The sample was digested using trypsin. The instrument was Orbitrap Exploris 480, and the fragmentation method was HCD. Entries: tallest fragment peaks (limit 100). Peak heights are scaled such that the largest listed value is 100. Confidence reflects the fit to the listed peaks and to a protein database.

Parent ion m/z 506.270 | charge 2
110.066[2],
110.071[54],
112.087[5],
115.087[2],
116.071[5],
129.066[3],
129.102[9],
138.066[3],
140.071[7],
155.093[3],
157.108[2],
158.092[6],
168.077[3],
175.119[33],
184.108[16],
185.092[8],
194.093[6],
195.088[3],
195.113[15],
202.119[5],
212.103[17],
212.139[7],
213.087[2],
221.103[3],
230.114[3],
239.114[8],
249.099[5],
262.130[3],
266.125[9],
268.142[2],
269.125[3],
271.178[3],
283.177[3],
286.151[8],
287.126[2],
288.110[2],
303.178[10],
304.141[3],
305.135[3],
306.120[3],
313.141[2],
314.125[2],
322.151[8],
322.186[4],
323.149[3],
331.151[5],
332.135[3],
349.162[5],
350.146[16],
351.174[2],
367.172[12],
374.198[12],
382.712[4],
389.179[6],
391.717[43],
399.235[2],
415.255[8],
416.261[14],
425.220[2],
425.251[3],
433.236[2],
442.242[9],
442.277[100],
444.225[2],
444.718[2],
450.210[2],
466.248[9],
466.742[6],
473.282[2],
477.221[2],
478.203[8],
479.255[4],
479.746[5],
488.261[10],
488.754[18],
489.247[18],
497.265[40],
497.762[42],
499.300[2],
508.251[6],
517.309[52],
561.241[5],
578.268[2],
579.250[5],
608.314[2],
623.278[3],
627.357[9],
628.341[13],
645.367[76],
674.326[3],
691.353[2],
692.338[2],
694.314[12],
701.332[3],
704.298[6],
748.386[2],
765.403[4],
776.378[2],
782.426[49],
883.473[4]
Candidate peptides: {"QTHQTIQR": "99%"}
Mods: none; Explained intensity: 59%; Cleavages seen: 7 of 7; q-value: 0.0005; Stretches of unproven order: none
Peak identities: y5 645.367 | Imm-H 110.071 | y4 517.309 | y6 782.426 | y6^2 391.717 | precursor-NH3^2 497.762 | precursor-H2O^2 497.265 | y1 175.119 | b2-H2O 212.103 | b3-NH3 350.146 | y3 416.261 | y5-NH3 628.341 | b3 367.172 | y2 303.178 | y5-H2O 627.357 | y7^2 442.242 | int. HQ 266.125 | b4-NH3 478.203 | b4-H2O^2 239.114 | y2-NH3 286.151 | y1-NH3 158.092 | Imm-R-NH3 112.087 | b3-H2O 349.162 | a2 202.119 | b5-NH3 579.250 | y6-H2O^2 382.712 | y6-NH3 765.403 | y7 883.473 | b2 230.114 | b2-NH3 213.087 | b4-H2O 477.221 | y3-NH3 399.235 | y4-H2O 499.300 | b6-NH3 692.338 | y1-H2O 157.108 | y7-H2O^2 433.236 | b6-H2O 691.353 | b5-H2O 578.268